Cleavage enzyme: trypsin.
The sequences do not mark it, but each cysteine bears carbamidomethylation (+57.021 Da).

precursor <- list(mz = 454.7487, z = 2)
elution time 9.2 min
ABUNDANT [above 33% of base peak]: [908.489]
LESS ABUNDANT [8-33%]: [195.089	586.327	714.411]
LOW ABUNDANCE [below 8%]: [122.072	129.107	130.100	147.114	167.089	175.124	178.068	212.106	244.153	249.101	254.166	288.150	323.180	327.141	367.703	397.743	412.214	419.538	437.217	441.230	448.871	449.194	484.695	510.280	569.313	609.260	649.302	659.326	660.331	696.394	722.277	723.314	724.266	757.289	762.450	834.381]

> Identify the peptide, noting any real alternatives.
  GHKPDNIK	98%

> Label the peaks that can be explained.
  147.114 y1
  195.089 b2
  323.180 b3
  586.327 y5
  649.302 b6
  696.394 y6-H2O
  714.411 y6

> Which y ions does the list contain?
y1, y5 and y6.

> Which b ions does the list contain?
b2, b3 and b6.

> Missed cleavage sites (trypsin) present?
None present.

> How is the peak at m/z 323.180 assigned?
The annotation at m/z 323.180 is b3, which stands for the first 3 residues (GHK), charge 1+.